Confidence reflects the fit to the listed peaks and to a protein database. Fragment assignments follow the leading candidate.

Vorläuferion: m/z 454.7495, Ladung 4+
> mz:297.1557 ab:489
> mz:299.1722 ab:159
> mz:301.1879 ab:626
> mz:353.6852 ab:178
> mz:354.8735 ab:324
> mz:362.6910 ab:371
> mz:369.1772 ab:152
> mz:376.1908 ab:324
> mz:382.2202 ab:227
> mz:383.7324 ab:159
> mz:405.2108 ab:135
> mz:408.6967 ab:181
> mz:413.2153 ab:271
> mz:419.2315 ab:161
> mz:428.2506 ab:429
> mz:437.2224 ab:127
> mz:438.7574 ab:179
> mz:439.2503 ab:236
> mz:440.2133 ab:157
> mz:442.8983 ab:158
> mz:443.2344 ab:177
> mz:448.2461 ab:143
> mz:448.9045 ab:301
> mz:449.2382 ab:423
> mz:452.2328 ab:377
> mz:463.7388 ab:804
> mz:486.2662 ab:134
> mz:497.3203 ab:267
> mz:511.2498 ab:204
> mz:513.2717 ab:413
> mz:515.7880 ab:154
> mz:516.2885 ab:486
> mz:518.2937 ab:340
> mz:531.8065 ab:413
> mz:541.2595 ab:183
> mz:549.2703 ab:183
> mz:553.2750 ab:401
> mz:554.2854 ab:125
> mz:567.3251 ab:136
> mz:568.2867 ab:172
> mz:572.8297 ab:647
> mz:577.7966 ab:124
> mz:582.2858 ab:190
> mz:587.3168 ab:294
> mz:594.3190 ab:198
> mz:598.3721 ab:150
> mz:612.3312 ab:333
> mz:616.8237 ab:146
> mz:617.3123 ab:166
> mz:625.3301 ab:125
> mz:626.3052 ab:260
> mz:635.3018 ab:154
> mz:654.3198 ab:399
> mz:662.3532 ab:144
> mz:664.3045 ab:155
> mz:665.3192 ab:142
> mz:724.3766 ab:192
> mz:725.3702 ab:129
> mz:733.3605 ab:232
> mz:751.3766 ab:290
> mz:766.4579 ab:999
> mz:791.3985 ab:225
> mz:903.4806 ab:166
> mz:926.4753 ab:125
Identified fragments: 497.3203 (y4); 598.3721 (y5); 766.4579 (y7); 383.7324 (y7^2); 531.8065 (y10^2); 354.8735 (y10^3); 567.3251 (y11^2); 516.2885 (y16^3); 541.2595 (b6); 438.7574 (y8-18^2); 439.2503 (y8-17^2); 665.3192 (b8-18); 297.1557 (internal PAQ); 369.1772 (internal PAAE); 440.2133 (internal PAAEA); 511.2498 (internal PAAEAA)
Putative IDs:
#1 TAPAAEAAAPAQPATPRPK (0.90)
PTMs: none
Elemental formula: C79H130N24O25
Precursor error: +2.7 ppm
Matched intensity: 28%
Bonds covered: 7 of 18
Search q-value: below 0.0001
Taxon: Myxococcus xanthus
Measured neutral mass: 1814.969 Da
Another precursor seems to contribute: IKAAYDEVTTHTGQPGK/4 at m/z 454.73, with 301.1879 (y3); 486.2662 (y5); 587.3168 (y6); 662.3532 (b6); 724.3766 (y7); 791.3985 (b7); 926.4753 (y9)

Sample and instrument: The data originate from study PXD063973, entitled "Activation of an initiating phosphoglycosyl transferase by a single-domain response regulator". Sample from Myxococcus xanthus DK 1622. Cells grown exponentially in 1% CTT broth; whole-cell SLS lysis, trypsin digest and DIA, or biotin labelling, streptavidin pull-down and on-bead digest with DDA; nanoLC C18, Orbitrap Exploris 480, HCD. The sample: strain: DK1622 background; material: cells. Protein cleavage by trypsin. Peptides were fragmented with HCD and the spectra were recorded on Orbitrap Exploris 480.